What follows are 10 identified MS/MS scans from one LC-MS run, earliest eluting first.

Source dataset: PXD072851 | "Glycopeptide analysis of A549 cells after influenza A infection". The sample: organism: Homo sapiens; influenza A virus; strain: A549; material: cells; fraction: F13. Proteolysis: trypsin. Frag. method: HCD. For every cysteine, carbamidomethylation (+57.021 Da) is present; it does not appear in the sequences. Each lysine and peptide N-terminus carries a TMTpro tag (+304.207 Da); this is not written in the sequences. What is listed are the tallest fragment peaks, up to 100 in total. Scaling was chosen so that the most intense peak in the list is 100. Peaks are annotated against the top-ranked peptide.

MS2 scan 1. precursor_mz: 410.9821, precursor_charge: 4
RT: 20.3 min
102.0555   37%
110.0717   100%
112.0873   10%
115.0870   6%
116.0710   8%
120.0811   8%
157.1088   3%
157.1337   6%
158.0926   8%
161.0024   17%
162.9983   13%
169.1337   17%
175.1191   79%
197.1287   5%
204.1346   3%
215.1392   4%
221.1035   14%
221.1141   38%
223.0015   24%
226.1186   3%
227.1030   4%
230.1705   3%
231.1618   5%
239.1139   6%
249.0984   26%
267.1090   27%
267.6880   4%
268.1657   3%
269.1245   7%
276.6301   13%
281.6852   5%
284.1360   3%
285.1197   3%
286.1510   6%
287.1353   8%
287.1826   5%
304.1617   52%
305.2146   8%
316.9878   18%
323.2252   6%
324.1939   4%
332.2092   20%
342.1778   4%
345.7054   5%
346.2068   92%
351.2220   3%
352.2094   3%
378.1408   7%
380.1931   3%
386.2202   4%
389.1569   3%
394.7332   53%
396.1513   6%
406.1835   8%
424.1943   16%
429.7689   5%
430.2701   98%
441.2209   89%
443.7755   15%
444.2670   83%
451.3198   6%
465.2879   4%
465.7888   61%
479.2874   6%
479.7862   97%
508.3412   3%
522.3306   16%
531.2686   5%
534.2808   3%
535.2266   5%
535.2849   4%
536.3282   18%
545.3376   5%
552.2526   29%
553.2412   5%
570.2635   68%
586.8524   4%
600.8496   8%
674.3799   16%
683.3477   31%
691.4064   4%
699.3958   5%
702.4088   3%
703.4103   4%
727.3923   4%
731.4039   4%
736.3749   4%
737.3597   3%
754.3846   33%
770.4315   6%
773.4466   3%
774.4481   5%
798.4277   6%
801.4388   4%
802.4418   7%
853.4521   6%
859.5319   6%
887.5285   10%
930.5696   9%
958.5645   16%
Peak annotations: 175.12 = y1 | 304.16 = y2 | 441.22 = y3 | 221.11 = y3(2+) | 570.26 = y4 | 683.35 = y5 | 342.18 = y5(2+) | 754.38 = y6 | 853.45 = y7 | 231.16 = b1(2+) | 281.69 = b2(2+) | 691.41 = b3 | 346.21 = b3(2+) | 394.73 = b4(2+) | 887.53 = b5 | 444.27 = b5(2+) | 958.56 = b6 | 479.79 = b6(2+) | 536.33 = b7(2+) | 600.85 = b8(2+) | 157.11 = y1-18 | 158.09 = y1-17 | 286.15 = y2-18 | 287.14 = y2-17 | 424.19 = y3-17 | 552.25 = y4-18 | 553.24 = y4-17 | 276.63 = y4-18(2+) | 736.37 = y6-18 | 737.36 = y6-17 | 531.27 = y9-18(2+) | 545.34 = b2-17 | 674.38 = b3-17 | 386.22 = b4-17(2+) | 859.53 = a5 | 930.57 = a6 | 169.13 = int(PV-28) | 197.13 = int(PV) | 227.10 = int(EP) | 239.11 = int(EH-28) | 249.10 = int(EH-18) | 267.11 = int(EH) | 268.17 = int(PVA) | 378.14 = int(EHE-18) | 380.19 = int(LEH) | 396.15 = int(EHE) | 102.06 = imm E | 110.07 = imm H | 112.09 = imm R-17 | 305.21 = tag ion
Possible identities:
  RTEPVALEHER: 0.99
Precursor error: +1.6 ppm; Backbone bonds with an ion: 10 of 10; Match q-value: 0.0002; Species: Homo sapiens

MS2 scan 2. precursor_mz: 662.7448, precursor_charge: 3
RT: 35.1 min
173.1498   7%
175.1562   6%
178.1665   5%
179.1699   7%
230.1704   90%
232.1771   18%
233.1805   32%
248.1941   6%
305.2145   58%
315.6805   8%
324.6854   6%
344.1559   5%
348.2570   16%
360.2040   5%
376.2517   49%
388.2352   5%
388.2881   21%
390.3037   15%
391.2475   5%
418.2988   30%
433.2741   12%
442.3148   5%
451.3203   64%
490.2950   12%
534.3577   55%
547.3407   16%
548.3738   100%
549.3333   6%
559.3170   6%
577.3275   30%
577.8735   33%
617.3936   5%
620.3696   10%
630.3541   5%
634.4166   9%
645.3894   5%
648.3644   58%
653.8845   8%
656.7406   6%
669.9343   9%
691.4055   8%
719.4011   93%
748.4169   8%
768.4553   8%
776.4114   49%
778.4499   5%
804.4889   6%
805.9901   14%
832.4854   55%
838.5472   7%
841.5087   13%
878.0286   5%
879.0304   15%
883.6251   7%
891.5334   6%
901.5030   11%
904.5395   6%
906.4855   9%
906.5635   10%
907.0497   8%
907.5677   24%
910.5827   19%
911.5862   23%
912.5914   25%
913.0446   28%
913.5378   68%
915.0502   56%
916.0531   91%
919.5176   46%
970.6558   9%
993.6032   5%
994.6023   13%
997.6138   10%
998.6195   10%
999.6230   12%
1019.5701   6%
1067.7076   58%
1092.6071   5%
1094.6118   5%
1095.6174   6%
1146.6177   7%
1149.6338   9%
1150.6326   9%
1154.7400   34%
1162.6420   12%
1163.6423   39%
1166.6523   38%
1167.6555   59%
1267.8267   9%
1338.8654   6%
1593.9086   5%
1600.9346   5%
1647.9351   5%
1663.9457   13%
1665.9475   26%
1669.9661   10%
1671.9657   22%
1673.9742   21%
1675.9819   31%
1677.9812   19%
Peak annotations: 451.32 = y1 | 883.63 = y2 | 442.31 = y2(2+) | 970.66 = y3 | 1067.71 = y4 | 534.36 = y4(2+) | 1154.74 = y5 | 577.87 = y5(2+) | 1267.83 = y6 | 634.42 = y6(2+) | 1338.87 = y7 | 669.93 = y7(2+) | 805.99 = y11(2+) | 376.25 = b1 | 433.27 = b2 | 490.30 = b3 | 577.33 = b4 | 648.36 = b5 | 719.40 = b6 | 832.49 = b7 | 919.52 = b8 | 768.46 = b11(2+) | 559.32 = b4-18 | 630.35 = b5-18 | 901.50 = b8-18 | 348.26 = a1 | 549.33 = a4 | 620.37 = a5 | 691.41 = a6 | 804.49 = a7 | 656.74 = prec-18(3+) | 617.39 = int(PSK) | 305.21 = tag ion
Possible identities:
  AGGSAALSPSKK: 0.99
Precursor error: +1.7 ppm; Backbone bonds with an ion: 11 of 11; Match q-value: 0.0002; Species: Homo sapiens

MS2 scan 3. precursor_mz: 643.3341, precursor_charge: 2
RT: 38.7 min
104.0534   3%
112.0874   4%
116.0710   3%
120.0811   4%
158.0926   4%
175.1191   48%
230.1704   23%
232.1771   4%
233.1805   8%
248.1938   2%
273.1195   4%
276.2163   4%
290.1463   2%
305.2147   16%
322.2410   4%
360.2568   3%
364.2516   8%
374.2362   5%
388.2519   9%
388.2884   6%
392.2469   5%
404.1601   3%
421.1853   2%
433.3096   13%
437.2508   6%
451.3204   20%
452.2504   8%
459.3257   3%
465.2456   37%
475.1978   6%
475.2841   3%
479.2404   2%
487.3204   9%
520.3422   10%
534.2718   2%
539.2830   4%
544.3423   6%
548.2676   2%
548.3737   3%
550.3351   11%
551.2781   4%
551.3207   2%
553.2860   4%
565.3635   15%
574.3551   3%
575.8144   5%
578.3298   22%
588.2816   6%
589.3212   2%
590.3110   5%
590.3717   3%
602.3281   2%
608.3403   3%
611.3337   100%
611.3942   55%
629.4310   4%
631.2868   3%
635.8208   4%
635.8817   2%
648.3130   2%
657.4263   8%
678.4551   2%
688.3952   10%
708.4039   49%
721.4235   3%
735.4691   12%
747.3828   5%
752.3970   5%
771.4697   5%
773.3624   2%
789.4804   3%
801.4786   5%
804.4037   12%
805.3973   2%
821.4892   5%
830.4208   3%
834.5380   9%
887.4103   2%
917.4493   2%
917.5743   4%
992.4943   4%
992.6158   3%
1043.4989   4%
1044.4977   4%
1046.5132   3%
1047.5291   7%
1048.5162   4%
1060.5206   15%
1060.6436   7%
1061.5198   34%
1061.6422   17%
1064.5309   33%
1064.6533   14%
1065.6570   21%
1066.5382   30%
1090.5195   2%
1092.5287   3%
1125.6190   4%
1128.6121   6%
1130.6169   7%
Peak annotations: 175.12 = y1 | 290.15 = y2 | 421.19 = y3 | 534.27 = y4 | 648.31 = y5 | 747.38 = y6 | 392.25 = b1 | 539.28 = b2 | 752.40 = b4 | 158.09 = y1-17 | 273.12 = y2-17 | 404.16 = y3-17 | 631.29 = y5-17 | 830.42 = y7-64 | 475.28 = b2-64 | 574.36 = b3-64 | 688.40 = b4-64 | 801.48 = b5-64 | 364.25 = a1 | 611.33 = prec-64(2+) | 104.05 = imm M | 112.09 = imm R-17 | 305.21 = tag ion
Possible identities:
  SM[+15.9949]VNLMDR: 0.90
Precursor error: +3.5 ppm; Backbone bonds with an ion: 7 of 7; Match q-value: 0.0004; Species: Homo sapiens

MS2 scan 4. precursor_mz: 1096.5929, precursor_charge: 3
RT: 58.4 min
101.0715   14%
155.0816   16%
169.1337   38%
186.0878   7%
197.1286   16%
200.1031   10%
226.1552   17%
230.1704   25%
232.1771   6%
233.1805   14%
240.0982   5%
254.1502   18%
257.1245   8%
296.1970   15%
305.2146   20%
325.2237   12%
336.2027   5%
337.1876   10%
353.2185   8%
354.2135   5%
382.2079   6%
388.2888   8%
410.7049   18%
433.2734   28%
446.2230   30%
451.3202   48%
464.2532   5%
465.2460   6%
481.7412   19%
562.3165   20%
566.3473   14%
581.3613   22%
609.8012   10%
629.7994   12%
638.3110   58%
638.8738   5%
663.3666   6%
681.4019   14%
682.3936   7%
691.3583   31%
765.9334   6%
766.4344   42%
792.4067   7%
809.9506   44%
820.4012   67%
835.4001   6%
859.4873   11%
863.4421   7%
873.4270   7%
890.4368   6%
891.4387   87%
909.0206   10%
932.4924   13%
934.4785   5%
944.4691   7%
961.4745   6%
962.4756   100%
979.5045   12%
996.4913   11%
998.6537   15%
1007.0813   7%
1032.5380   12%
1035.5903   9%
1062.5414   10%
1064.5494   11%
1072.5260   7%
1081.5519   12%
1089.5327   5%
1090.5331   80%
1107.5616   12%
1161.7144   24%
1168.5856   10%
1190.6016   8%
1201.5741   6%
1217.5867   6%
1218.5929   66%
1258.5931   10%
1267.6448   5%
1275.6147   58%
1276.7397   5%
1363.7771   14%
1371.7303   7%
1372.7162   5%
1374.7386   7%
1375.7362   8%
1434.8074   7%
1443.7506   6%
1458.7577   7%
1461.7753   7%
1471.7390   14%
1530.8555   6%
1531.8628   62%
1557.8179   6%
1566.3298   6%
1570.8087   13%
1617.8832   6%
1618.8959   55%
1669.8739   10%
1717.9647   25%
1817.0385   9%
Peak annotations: 451.32 = y1 | 566.35 = y2 | 998.65 = y3 | 1161.71 = y4 | 581.36 = y4(2+) | 1276.74 = y5 | 638.87 = y5(2+) | 1363.78 = y6 | 682.39 = y6(2+) | 1434.81 = y7 | 1531.86 = y8 | 766.43 = y8(2+) | 1618.90 = y9 | 809.95 = y9(2+) | 1717.96 = y10 | 859.49 = y10(2+) | 1817.04 = y11 | 909.02 = y11(2+) | 1007.08 = y13(2+) | 1035.59 = y14(2+) | 433.27 = b1 | 562.32 = b2 | 691.36 = b3 | 820.40 = b4 | 891.44 = b5 | 962.48 = b6 | 1090.53 = b7 | 1218.59 = b8 | 1275.61 = b9 | 1471.74 = b11 | 1570.81 = b12 | 1669.87 = b13 | 873.43 = b5-18 | 944.47 = b6-18 | 1072.53 = b7-18 | 1201.57 = b8-17 | 1258.59 = b9-17 | 663.37 = a3 | 792.41 = a4 | 863.44 = a5 | 934.48 = a6 | 1062.54 = a7 | 1190.60 = a8 | 1443.75 = a11 | 155.08 = int(GP) | 169.13 = int(PV-28) | 186.09 = int(QG) | 197.13 = int(PV) | 200.10 = int(AQ) | 254.15 = int(GPV) | 257.12 = int(QQ) | 296.20 = int(PVV) | 353.22 = int(GPVV) | 382.21 = int(QGPV) | 101.07 = imm Q | 305.21 = tag ion
Possible identities:
  QEEEAAQQGPVVVSPASDYKDK: 0.99
Precursor error: +2.0 ppm; Backbone bonds with an ion: 20 of 21; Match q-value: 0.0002; Species: Homo sapiens

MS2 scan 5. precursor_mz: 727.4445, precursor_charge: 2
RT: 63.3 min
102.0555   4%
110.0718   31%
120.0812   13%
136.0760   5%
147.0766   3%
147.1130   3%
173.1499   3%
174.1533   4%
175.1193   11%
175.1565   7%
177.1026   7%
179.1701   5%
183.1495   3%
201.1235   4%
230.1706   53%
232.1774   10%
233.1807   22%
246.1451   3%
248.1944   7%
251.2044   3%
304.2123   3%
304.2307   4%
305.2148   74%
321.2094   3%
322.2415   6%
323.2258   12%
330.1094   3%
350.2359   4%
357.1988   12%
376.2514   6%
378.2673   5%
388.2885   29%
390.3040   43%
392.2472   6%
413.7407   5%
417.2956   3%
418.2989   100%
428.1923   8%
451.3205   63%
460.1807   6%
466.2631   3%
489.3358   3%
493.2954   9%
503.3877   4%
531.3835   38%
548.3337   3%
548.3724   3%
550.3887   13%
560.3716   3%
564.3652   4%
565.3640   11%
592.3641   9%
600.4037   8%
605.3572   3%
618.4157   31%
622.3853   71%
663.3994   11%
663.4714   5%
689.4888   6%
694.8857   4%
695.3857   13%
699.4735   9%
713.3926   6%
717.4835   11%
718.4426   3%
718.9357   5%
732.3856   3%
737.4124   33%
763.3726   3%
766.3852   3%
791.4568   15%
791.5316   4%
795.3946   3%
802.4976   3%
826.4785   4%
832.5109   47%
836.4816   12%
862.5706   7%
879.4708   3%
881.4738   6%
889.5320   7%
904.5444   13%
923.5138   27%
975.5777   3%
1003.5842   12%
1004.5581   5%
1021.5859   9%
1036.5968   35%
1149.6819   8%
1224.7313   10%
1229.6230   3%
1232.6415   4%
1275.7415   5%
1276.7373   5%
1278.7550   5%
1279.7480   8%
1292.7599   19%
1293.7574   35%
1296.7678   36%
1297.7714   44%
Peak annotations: 451.32 = y1 | 565.36 = y2 | 622.39 = y3 | 737.41 = y4 | 836.48 = y5 | 923.51 = y6 | 1036.60 = y7 | 418.30 = b1 | 531.38 = b2 | 618.42 = b3 | 717.48 = b4 | 832.51 = b5 | 889.53 = b6 | 1003.58 = b7 | 548.33 = y2-17 | 605.36 = y3-17 | 600.40 = b3-18 | 699.47 = b4-18 | 390.30 = a1 | 503.39 = a2 | 689.49 = a4 | 975.58 = a7 | 718.44 = prec-18(2+) | 718.94 = prec-17(2+) | 201.12 = int(LS) | 305.21 = tag ion
Possible identities:
  ILSVDGNK: 0.90
Precursor error: -3.6 ppm; Backbone bonds with an ion: 7 of 7; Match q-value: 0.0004; Species: Homo sapiens
Likely also present: STVAQLVK, charge 2, m/z 727.47; its peaks: 493.30 = b2 | 550.39 = y2 | 592.36 = b3 | 663.40 = b4 | 663.47 = y3 | 791.46 = b5 | 791.53 = y4 | 862.57 = y5 | 904.54 = b6

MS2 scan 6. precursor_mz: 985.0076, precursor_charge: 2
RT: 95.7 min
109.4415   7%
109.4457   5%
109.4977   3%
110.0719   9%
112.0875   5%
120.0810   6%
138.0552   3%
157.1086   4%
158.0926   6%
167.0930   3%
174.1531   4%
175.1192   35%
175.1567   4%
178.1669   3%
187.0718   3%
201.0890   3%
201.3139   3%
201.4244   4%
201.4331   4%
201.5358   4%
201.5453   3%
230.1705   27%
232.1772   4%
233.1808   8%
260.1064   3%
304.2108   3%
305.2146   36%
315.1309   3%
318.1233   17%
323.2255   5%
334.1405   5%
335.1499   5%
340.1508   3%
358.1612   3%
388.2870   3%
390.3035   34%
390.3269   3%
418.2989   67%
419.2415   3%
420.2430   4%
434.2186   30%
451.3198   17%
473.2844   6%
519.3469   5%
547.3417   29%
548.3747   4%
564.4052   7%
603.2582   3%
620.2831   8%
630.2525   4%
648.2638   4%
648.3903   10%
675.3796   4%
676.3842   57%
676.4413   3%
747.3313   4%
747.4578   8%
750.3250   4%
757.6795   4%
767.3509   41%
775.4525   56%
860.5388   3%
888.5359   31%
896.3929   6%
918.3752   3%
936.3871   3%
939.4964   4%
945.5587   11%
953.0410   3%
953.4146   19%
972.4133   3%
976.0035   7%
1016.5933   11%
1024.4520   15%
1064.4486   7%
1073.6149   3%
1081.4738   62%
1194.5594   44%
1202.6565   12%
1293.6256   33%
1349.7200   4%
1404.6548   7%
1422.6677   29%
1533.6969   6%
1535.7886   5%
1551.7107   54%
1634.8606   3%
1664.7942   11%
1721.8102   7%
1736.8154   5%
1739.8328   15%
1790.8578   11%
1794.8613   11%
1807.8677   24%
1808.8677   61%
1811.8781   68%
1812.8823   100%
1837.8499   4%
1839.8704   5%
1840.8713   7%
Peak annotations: 175.12 = y1 | 335.15 = y2 | 434.22 = y3 | 620.28 = y5 | 767.35 = y6 | 896.39 = y7 | 953.41 = y8 | 1024.45 = y9 | 1081.47 = y10 | 1194.56 = y11 | 1293.63 = y12 | 1422.67 = y13 | 1551.71 = y14 | 418.30 = b1 | 547.34 = b2 | 676.38 = b3 | 775.45 = b4 | 888.54 = b5 | 945.56 = b6 | 1016.59 = b7 | 1073.61 = b8 | 1202.66 = b9 | 1349.72 = b10 | 1535.79 = b12 | 1634.86 = b13 | 157.11 = y1-18 | 158.09 = y1-17 | 318.12 = y2-17 | 603.26 = y5-17 | 750.33 = y6-17 | 936.39 = y8-17 | 1064.45 = y10-17 | 1404.65 = y13-18 | 1533.70 = y14-18 | 390.30 = a1 | 519.35 = a2 | 648.39 = a3 | 747.46 = a4 | 860.54 = a5 | 976.00 = prec-18(2+) | 187.07 = int(GE) | 260.11 = int(VC) | 315.13 = int(GAGE) | 334.14 = int(GEF) | 340.15 = int(EEV-18) | 358.16 = int(EEV) | 112.09 = imm R-17 | 120.08 = imm F | 305.21 = tag ion
Possible identities:
  IEEVIGAGEFGEVCR: 0.99
Precursor error: +3.0 ppm; Backbone bonds with an ion: 13 of 14; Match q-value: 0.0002

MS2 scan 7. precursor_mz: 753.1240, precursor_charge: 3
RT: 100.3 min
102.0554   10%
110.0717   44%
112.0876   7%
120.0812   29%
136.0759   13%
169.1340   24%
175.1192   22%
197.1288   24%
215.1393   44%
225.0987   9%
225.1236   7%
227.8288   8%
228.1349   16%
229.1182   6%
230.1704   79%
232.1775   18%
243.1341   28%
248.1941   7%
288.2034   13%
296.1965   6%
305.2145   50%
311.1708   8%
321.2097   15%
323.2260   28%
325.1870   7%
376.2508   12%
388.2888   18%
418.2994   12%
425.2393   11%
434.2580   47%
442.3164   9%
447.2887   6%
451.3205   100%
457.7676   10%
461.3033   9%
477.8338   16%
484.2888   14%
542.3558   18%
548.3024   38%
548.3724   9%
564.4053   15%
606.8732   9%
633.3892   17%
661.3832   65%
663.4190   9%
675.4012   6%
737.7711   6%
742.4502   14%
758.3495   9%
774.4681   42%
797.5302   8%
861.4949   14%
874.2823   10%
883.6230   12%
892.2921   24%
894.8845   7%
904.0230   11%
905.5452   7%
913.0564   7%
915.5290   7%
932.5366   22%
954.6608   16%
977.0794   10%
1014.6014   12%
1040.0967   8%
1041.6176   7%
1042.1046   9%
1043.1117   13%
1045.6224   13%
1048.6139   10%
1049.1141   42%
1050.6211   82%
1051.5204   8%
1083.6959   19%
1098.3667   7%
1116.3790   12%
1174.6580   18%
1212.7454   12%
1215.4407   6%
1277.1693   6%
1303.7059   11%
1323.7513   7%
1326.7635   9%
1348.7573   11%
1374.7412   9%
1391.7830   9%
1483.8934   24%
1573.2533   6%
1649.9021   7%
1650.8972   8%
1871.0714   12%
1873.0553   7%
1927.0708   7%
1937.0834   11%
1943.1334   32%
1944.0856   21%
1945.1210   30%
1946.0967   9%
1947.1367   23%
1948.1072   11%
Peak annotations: 451.32 = y1 | 883.62 = y2 | 442.32 = y2(2+) | 954.66 = y3 | 477.83 = y3(2+) | 1083.70 = y4 | 542.36 = y4(2+) | 1212.75 = y5 | 606.87 = y5(2+) | 663.42 = y6(2+) | 1483.89 = y8 | 742.45 = y8(2+) | 434.26 = b1 | 548.30 = b2 | 661.38 = b3 | 774.47 = b4 | 861.49 = b5 | 932.54 = b6 | 1045.62 = b7 | 1174.66 = b8 | 1303.71 = b9 | 1374.74 = b10 | 904.02 = b11(2+) | 633.39 = a3 | 102.06 = imm E | 305.21 = tag ion
Possible identities:
  ENLISALEEAKK: 0.99
Precursor error: -0.4 ppm; Backbone bonds with an ion: 11 of 11; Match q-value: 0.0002; Species: Homo sapiens

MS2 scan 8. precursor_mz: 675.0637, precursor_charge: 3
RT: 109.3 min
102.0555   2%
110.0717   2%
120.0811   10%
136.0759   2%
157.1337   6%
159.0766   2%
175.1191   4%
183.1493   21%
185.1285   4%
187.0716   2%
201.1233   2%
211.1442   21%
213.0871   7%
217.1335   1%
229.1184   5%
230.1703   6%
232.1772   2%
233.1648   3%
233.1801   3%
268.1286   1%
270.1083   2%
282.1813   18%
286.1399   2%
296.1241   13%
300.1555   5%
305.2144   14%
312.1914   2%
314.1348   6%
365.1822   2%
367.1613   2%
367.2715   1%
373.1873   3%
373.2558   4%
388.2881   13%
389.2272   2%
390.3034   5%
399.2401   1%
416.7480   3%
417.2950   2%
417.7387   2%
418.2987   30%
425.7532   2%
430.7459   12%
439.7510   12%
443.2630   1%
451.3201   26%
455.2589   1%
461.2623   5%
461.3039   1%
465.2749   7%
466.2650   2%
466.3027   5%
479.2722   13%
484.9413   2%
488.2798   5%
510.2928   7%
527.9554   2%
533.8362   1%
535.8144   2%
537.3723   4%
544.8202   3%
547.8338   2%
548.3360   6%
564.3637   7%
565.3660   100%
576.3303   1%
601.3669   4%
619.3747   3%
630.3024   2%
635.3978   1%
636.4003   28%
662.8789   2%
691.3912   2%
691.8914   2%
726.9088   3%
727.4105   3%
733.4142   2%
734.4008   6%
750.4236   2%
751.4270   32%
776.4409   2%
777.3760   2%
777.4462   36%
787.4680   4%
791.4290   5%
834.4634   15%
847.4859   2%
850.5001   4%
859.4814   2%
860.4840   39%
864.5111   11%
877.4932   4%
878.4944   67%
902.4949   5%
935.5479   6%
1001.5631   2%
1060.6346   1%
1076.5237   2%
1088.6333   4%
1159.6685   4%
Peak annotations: 451.32 = y1 | 636.40 = y3 | 751.43 = y4 | 864.51 = y5 | 935.55 = y6 | 418.30 = b1 | 565.37 = b2 | 777.45 = b4 | 878.49 = b5 | 1088.63 = b7 | 1159.67 = b8 | 548.34 = y2-17 | 619.37 = y3-17 | 733.41 = y4-18 | 734.40 = y4-17 | 847.49 = y5-17 | 860.48 = b5-18 | 390.30 = a1 | 537.37 = a2 | 850.50 = a5 | 1060.63 = a7 | 157.13 = int(LA-28) | 159.08 = int(DA-28) | 183.15 = int(PL-28) | 185.13 = int(LA) | 187.07 = int(DA) | 201.12 = int(LD-28) | 211.14 = int(PL) | 213.09 = int(PD) | 229.12 = int(LD) | 282.18 = int(PLA) | 296.12 = int(PDT-18) | 300.16 = int(ALD) | 312.19 = int(TPL) | 314.13 = int(PDT) | 510.29 = int(PLALD) | 120.08 = imm F | 305.21 = tag ion
Possible identities:
  LFPDTPLALDANK: 0.99
Precursor error: +2.3 ppm; Backbone bonds with an ion: 9 of 12; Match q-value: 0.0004; Species: Homo sapiens

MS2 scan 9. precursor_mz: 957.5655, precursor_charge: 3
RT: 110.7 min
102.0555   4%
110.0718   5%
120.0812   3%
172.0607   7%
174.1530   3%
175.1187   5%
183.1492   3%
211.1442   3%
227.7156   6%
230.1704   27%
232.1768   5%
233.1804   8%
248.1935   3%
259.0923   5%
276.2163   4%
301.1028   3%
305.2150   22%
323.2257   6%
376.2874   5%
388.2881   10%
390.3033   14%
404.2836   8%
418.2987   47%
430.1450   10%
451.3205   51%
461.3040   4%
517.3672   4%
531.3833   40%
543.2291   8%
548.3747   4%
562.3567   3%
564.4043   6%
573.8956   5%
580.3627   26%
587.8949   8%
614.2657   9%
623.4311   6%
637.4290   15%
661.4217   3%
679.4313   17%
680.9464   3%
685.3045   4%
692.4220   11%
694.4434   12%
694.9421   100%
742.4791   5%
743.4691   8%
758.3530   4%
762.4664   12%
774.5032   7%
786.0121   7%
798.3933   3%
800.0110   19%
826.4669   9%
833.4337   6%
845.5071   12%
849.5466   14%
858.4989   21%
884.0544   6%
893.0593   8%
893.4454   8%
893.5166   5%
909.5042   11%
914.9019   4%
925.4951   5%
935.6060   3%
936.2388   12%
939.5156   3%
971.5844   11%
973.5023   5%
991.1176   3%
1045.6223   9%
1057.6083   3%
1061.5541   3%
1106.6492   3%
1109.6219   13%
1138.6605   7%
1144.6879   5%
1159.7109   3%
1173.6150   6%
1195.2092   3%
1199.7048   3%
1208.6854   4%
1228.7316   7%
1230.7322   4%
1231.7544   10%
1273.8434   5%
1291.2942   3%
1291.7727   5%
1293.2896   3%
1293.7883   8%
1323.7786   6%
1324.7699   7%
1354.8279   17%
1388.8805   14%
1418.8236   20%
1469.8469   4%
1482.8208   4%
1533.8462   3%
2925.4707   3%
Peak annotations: 451.32 = y1 | 580.36 = y2 | 679.43 = y3 | 826.47 = y4 | 973.50 = y5 | 1173.62 = y7 | 1482.82 = y10 | 418.30 = b1 | 531.38 = b2 | 742.48 = b4 | 587.89 = b5(2+) | 1273.84 = b6 | 637.43 = b6(2+) | 1388.88 = b7 | 694.94 = b7(2+) | 743.47 = b8(2+) | 800.01 = b9(2+) | 849.55 = b10(2+) | 893.06 = b11(2+) | 562.36 = y2-18 | 661.42 = y3-18 | 762.47 = y4-64 | 909.50 = y5-64 | 1109.62 = y7-64 | 1208.69 = y8-64 | 1418.82 = y10-64 | 1533.85 = y11-64 | 884.05 = b11-18(2+) | 390.30 = a1 | 936.24 = prec-64(3+) | 183.15 = int(LP-28) | 211.14 = int(LP) | 858.50 = int(PNKVD) | 102.06 = imm E | 305.22 = tag ion
Possible identities:
  ILPNKVDPLVSLM[+15.9949]M[+15.9949]VEK: 0.90
Precursor error: -3.3 ppm; Backbone bonds with an ion: 15 of 16; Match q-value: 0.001; Species: Homo sapiens

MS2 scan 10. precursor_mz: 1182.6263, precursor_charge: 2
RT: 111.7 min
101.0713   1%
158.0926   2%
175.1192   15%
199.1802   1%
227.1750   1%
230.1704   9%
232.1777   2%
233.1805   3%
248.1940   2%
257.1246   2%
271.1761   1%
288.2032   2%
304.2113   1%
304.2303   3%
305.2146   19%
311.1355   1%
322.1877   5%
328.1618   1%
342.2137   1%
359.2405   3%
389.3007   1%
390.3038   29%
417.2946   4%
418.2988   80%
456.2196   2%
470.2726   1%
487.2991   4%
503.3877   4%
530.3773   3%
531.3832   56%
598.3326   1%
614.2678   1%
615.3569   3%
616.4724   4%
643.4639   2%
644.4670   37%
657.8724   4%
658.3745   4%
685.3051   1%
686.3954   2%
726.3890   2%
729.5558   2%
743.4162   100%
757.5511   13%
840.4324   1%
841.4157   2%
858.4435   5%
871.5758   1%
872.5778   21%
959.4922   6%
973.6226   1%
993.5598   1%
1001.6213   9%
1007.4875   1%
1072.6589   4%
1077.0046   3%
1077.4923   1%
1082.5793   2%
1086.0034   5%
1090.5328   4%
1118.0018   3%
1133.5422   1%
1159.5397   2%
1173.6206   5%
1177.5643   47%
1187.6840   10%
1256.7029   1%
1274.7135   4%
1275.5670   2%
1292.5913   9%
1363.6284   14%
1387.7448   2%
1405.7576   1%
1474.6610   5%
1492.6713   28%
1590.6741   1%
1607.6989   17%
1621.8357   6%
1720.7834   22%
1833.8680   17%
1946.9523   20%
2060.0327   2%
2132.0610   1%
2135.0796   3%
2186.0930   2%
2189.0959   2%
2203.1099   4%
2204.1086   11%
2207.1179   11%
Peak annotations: 175.12 = y1 | 288.20 = y2 | 359.24 = y3 | 487.30 = y4 | 615.36 = y5 | 686.40 = y6 | 743.42 = y7 | 858.44 = y8 | 959.49 = y9 | 1090.53 = y10 | 1177.56 = y11 | 1292.59 = y12 | 1363.63 = y13 | 1492.67 = y14 | 1607.70 = y15 | 1720.78 = y16 | 1833.87 = y17 | 1946.95 = y18 | 418.30 = b1 | 531.38 = b2 | 644.47 = b3 | 757.55 = b4 | 872.58 = b5 | 1001.62 = b6 | 1072.66 = b7 | 1187.68 = b8 | 1274.71 = b9 | 1405.76 = b10 | 1621.84 = b12 | 158.09 = y1-17 | 271.18 = y2-17 | 342.21 = y3-17 | 470.27 = y4-17 | 598.33 = y5-17 | 726.39 = y7-17 | 840.43 = y8-18 | 841.42 = y8-17 | 1275.57 = y12-17 | 1474.66 = y14-18 | 1590.67 = y15-17 | 1256.70 = b9-18 | 1387.74 = b10-18 | 2060.03 = b17-17 | 390.30 = a1 | 503.39 = a2 | 616.47 = a3 | 729.56 = a4 | 973.62 = a6 | 1173.62 = prec-18(2+) | 199.18 = int(II-28) | 227.18 = int(II) | 257.12 = int(QQ) | 328.16 = int(AQQ) | 101.07 = imm Q | 305.21 = tag ion
Possible identities:
  IIILDEADSMTDGAQQALR: 0.99
Precursor error: +2.3 ppm; Backbone bonds with an ion: 18 of 18; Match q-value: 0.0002; Species: Homo sapiens